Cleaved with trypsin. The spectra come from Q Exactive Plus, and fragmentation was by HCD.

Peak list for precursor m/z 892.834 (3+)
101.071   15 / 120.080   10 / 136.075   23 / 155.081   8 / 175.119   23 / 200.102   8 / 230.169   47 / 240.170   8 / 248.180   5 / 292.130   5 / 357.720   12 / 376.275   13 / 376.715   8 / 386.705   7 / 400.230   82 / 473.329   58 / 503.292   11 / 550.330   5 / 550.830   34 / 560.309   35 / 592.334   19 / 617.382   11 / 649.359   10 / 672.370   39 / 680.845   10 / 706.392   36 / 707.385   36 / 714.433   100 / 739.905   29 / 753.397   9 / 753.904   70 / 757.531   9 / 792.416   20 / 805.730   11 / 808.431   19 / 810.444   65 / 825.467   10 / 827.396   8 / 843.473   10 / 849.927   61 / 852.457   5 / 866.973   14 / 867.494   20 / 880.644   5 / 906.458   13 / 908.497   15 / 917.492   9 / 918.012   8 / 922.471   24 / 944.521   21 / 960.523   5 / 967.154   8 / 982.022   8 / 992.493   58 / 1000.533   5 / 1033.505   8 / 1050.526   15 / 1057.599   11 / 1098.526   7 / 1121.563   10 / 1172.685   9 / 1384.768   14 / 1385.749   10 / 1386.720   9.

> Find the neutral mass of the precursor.
(m/z − 1.00728) × 3 = 2675.480 Da.

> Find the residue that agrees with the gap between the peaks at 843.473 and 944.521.
A gap of 101.048 fits threonine (T), residue mass 101.048.

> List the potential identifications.
(+229.16)-GK(+229.16)LPMDEGGYLLTEPGSPK(+229.16)
Estimated confidence: 99%
Could also be: nothing close

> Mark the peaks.
376.275 -> y1; 473.329 -> y2; 617.382 -> y4; 714.433 -> y5; 357.720 -> y5(2+); 843.473 -> y6; 944.521 -> y7; 1057.599 -> y8; 757.531 -> b3; 550.830 -> b6(2+); 672.370 -> b9(2+); 753.904 -> b10(2+); 810.444 -> b11(2+); 982.022 -> b14(2+); 825.467 -> y6-18; 908.497 -> b13-18(2+); 136.075 -> imm. Y; 230.169 -> whole tag

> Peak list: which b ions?
b3, b6, b9, b10, b11 and b14.